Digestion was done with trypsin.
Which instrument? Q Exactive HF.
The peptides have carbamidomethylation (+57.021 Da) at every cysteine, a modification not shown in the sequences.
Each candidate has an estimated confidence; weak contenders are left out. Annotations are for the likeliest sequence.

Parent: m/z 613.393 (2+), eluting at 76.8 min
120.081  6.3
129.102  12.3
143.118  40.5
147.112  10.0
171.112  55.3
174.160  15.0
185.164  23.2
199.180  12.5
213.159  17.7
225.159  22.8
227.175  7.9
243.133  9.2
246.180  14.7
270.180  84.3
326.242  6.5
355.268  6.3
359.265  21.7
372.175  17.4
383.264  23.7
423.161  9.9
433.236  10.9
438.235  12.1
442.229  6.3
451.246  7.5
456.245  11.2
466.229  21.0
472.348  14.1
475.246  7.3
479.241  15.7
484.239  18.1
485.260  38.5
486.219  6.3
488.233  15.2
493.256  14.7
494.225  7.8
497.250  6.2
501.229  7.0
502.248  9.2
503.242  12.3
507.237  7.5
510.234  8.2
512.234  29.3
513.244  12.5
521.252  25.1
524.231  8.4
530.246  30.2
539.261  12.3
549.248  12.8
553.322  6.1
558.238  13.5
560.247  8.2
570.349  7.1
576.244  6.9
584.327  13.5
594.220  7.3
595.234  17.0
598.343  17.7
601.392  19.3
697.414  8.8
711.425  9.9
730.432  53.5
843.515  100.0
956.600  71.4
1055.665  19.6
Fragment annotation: y1 +K 147.11, y2 +V 246.18, y3 +L 359.27, y4 +L 472.35, y5 +E 601.39, y6 +E 730.43, y7 +I 843.52, y8 +L 956.60, y9 +V 1055.67, b2 +GL 171.11, b3 +V 270.18, b4 +L 383.26, y1-H2O 129.10, a2 143.12, a4 355.27, int(LV-CO) 185.16, int(LI-CO) 199.18, int(LV) 213.16, int(LI) 227.18, int(IE) 243.13, int(LVL) 326.24, int(IEE) 372.18, int(LIEE) 485.26
Hits:
- GLVLIEELLVK (0.99)
PTMs: none; Molecular formula: C58H104N12O16; Matched intensity: 57%; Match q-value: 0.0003; Stretches of unproven order: G1-L2